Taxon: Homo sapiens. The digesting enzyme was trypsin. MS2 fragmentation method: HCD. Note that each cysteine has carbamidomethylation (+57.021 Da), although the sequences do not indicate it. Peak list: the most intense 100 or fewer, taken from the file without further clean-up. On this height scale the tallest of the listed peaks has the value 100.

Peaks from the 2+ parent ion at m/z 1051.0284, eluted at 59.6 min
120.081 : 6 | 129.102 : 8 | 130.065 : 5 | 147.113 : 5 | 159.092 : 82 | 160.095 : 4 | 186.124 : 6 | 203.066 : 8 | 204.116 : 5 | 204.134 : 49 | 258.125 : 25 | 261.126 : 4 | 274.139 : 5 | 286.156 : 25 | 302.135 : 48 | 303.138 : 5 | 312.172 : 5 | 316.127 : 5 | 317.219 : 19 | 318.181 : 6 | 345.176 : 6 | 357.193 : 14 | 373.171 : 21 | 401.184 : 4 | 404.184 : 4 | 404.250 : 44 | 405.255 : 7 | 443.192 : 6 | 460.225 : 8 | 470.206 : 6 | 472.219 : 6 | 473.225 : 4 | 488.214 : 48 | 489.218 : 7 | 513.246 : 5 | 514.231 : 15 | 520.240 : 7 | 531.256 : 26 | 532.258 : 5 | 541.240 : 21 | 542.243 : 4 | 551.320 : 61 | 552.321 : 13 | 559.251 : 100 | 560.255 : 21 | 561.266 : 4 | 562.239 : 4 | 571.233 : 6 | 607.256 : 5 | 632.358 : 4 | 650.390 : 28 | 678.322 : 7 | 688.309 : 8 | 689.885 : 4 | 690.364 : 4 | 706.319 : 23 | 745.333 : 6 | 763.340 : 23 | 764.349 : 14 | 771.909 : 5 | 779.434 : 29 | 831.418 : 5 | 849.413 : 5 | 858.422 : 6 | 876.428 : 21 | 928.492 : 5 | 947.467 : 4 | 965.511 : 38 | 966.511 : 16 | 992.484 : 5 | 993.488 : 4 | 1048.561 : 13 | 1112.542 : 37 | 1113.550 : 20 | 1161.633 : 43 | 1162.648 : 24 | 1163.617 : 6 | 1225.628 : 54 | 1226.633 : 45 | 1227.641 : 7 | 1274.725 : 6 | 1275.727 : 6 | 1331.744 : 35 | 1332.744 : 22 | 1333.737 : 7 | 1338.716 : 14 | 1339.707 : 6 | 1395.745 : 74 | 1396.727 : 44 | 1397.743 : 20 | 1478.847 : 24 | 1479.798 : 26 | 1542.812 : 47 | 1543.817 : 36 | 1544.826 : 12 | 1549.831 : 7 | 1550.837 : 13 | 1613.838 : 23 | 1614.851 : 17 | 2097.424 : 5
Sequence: SDVWAFGILM[Oxidation]WEVFSLGK
Match confidence: 99%
Formula: C101H145N21O26S; Calculated monoisotopic mass: 2100.0390 Da; Precursor mass error: +1.5 ppm; Source protein: Cytoplasmic tyrosine-protein kinase BMX (BMX, P51813); Species: Homo sapiens; Observed mass: 2100.042 Da
Annotated peaks: imm(F) 120.08, y1-H2O 129.10, y1 147.11, imm(W) 159.09, imm(W) isotope 160.10, y2-H2O 186.12, b2 203.07, y2 204.13, WA internal 258.13, LM[Oxidation] internal 261.13, a3 274.14, VW internal 286.16, b3 302.14, b3 isotope 303.14, WE internal 316.13, y3 317.22, FGI internal 318.18, VWA internal 357.19, DVW internal 401.18, y4 404.25, y4 isotope 405.26, b4-H2O 470.21, DVWA internal 472.22, b4 488.21, b4 isotope 489.22, a5 531.26, a5 isotope 532.26, b5-H2O 541.24, b5-H2O isotope 542.24, y5 551.32, y5 isotope 552.32, b5 559.25, b5 isotope 560.26, y6 650.39, a6 678.32, b6-H2O 688.31, b6 706.32, b7-H2O 745.33, b7 763.34, b7 isotope 764.35, y13++ 771.91, y7 779.43, b8-H2O 858.42, b8 876.43, y8 965.51, y8 isotope 966.51, y9 1112.54, y9 isotope 1113.55, y10-CH4SO 1161.63, y10 1225.63, y10 isotope 1226.63, y10 2nd isotope 1227.64, y12-CH4SO 1331.74, y12-CH4SO isotope 1332.74, y12-CH4SO 2nd isotope 1333.74, y11 1338.72, y12 1395.75, y13 1542.81, y13 isotope 1543.82, y13 2nd isotope 1544.83, y14 1613.84, y14 isotope 1614.85